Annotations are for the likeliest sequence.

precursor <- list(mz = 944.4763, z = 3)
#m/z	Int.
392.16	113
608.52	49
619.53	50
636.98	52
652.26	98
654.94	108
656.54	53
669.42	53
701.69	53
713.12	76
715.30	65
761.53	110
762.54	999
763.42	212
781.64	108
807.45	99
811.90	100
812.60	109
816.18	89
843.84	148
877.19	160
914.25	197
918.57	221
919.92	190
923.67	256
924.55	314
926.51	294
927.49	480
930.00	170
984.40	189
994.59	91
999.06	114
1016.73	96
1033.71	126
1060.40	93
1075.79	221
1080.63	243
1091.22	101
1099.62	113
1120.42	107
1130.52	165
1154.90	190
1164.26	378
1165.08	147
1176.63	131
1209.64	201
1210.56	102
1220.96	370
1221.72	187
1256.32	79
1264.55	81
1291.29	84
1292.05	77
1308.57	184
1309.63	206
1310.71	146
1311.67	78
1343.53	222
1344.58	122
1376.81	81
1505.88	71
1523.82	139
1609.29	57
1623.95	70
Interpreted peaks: b(14)++ = 762.54, b(21)++ = 1164.26, b(22)++ = 1220.96, y(17)-H2O++ = 923.67, y(10) = 1080.63, b(25)++ = 1343.53, y(11) = 1209.64, y(12) = 1308.57, b(14) = 1523.82, y(4) = 392.16, y(14)++ = 761.53, y(12)++ = 654.94, y(11) isotope = 1210.56, b(15)++ = 811.90, y(6) or b(6)-NH3 = 652.26, y(19)-H2O++ = 1016.73, b(23)++ or y(23)-H2O++ = 1264.55, b(13)++ = 713.12, b(14)-H2O = 1505.88, b(6) = 669.42
Top hit: [+27.9949]-SGIQVRLGEDNINVVEGNEQFISASK - 0.20 / S[+27.9949]GIQVRLGEDNINVVEGNEQFISASK - 0.10
Same sequence; the site is what is uncertain.

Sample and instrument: Source organism: Arabidopsis thaliana. Proteins were cut into peptides with trypsin. Note that the instrument was LTQ Orbitrap Velos. MS2 resolution: low (0.5 m/z tolerance).